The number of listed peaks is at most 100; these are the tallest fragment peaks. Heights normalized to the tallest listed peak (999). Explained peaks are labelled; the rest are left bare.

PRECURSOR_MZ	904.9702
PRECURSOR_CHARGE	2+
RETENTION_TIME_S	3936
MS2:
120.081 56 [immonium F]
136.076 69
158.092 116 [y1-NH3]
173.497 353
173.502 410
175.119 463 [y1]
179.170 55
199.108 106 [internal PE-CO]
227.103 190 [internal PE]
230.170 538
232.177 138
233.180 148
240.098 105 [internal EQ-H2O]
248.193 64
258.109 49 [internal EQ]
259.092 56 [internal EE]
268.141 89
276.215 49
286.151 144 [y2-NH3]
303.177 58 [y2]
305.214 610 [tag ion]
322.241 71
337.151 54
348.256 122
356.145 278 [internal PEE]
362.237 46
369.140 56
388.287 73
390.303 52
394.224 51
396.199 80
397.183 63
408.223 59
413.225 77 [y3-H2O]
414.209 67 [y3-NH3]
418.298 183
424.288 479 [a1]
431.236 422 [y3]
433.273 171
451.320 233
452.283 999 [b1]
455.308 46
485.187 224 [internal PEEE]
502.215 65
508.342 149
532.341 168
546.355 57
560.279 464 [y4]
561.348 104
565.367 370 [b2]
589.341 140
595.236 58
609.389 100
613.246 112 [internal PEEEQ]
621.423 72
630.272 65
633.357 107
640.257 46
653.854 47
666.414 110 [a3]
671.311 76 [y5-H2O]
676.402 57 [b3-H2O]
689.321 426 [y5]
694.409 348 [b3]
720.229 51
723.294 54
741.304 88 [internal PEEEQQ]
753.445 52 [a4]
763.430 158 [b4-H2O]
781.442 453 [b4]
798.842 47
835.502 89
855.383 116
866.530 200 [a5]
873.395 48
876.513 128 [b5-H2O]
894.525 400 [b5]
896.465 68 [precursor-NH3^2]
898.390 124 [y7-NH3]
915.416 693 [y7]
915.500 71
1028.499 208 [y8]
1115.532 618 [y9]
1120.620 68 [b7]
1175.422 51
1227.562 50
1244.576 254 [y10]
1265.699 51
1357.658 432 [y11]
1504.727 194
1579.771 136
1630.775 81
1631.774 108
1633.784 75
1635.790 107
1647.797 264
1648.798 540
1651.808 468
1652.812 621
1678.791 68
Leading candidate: [+304.2071]-FLESLPEEEQQR
Confidence: 99%
PTMs: a TMTpro tag on the N-terminus
Elemental formula: C73[13C]7H126N18[15N]2O27
Calculated monoisotopic mass: 1807.9277 Da
Mass error: -1.0 ppm
Protein: Nucleolar transcription factor 1 (Ubtf, P25977)
Protein's organism: Rattus norvegicus
Neutral mass: 1807.926 Da
Residues whose order the peaks leave open: P6-E7

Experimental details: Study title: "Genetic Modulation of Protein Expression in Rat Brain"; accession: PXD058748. The sample is from Rattus norvegicus. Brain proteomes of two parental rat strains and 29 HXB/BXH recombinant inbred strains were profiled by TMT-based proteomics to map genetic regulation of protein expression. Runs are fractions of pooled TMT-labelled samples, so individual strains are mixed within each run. Recorded for this sample: material: whole brain. Digestion of the proteins employed trypsin. Tandem mass spectra were obtained on Orbitrap Fusion by means of HCD fragmentation.